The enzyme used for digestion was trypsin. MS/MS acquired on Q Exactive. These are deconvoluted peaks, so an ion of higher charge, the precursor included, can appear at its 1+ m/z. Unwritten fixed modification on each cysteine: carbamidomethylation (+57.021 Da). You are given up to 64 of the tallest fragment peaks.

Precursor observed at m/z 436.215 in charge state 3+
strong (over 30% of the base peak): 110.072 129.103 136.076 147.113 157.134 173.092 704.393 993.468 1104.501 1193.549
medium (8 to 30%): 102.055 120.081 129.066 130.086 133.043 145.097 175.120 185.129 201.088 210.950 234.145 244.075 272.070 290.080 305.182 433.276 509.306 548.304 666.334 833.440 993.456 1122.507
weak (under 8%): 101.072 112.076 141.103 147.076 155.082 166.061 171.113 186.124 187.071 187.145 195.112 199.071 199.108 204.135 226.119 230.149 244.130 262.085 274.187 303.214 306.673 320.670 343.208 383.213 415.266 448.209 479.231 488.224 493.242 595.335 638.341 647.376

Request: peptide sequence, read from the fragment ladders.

Precursor neutral mass is 1305.623 Da (m/z 436.215, charge state 3+).

The y-ion series, read from the C-terminus, with a start of 19.018 (water plus a proton):
y1 147.113: +128.095 = K
y3 305.182: +158.069 = a gap that could be A + S, or G + T
y4 433.276: +128.094 = K
y5 548.304: +115.028 = D
y6 647.376: +99.072 = V
y7 704.393: +57.017 = G
y8 833.440: +129.047 = E
y9 993.468: +160.028 = C(+57.02)
y10 1122.507: +129.039 = E
y11 1193.549: +71.042 = A
Subtract the last y ion from the whole peptide (MH+): 113.08 = L/I

These singly charged ions give only part of the sequence: LAECEGVDK(158.069 Da)K. L = Leu or Ile.

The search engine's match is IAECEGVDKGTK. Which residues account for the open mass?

Gap 158.069 -> GT (158.069)
The peptide's calculated mass is 1305.623 Da.

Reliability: confident
Annotated peaks:
102.055	immonium E
129.103	y1-18
130.086	y1-17
133.043	immonium C(cam)
147.113	y1
157.134	a2
173.092	int AE-28
185.129	b2
186.124	int KG
187.071	int EG
201.088	int AE
230.149	y2-18
244.130	int DK
262.085	int EC-28
272.070	int EC-18
290.080	int EC
305.182	y3
415.266	y4-18
433.276	y4
548.304	y5
647.376	y6
704.393	y7
833.440	y8
993.468	y9
1104.501	y10-18
1122.507	y10
1193.549	y11